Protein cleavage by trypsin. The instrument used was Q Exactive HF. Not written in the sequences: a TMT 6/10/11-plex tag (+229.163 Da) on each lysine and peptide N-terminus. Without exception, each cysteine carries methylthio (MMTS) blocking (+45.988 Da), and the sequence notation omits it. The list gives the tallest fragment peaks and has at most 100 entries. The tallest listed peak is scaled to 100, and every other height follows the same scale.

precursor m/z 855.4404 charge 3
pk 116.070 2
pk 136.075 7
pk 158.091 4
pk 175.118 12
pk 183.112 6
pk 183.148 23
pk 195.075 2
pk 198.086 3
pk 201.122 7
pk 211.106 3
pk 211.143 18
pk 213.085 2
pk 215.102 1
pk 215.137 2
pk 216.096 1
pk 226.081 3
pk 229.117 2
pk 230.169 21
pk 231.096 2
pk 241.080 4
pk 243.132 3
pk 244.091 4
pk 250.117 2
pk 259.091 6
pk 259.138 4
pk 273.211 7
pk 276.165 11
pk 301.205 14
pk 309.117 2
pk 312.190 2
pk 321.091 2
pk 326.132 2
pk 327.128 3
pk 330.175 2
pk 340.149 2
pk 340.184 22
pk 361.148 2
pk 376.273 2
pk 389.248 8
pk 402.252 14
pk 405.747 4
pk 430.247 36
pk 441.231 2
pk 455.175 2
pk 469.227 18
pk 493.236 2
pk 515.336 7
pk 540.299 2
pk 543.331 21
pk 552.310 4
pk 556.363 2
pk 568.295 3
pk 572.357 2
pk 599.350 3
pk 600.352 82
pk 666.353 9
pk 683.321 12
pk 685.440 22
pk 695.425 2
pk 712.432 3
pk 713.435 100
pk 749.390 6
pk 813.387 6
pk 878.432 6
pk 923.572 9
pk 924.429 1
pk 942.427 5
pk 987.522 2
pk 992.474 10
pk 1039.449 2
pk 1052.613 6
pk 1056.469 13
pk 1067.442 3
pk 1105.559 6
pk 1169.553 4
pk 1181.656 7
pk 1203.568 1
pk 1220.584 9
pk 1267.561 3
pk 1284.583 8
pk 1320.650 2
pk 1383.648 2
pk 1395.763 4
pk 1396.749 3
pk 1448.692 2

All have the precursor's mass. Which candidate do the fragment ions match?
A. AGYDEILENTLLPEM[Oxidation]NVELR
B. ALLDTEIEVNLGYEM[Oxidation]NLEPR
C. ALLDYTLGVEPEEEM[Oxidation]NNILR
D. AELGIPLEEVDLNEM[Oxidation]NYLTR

D fits best.

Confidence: near certain
Matched peaks:
136.08	imm(Y)
158.09	y1-NH3+
175.12	y1+
183.15	internal IP-CO
201.12	internal EV-CO
211.11	internal EV-H2O
211.14	internal IP
215.10	internal VD
215.14	internal LT
216.10	internal NE-CO
226.08	internal NE-H2O
229.12	internal EV
230.17	intact tag
231.10	internal EE-CO
241.08	internal EE-H2O
243.13	internal EL
244.09	internal NE
259.09	internal EE
259.14	y2-NH3+
273.21	a1+
276.17	y2+
301.21	b1+
340.18	internal PLE
389.25	y3+
402.25	a2+
430.25	b2+
469.23	internal PLEE
515.34	a3+
543.33	b3+
552.31	y4+
568.30	internal PLEEV
572.36	a4+
600.35	b4+
666.35	y5+
683.32	y11-H2O++
685.44	a5+
695.43	b5-H2O+
713.44	b5+
749.39	y6-CH4SO+
813.39	y6+
878.43	y7-CH4SO+
923.57	b7+
942.43	y7+
992.47	y8-CH4SO+
1039.45	y8-NH3+
1052.61	b8+
1056.47	y8+
1105.56	y9-CH4SO+
1169.55	y9+
1181.66	b9+
1220.58	y10-CH4SO+
1267.56	y10-NH3+
1284.58	y10+
1383.65	y11+
1448.69	y12-CH4SO+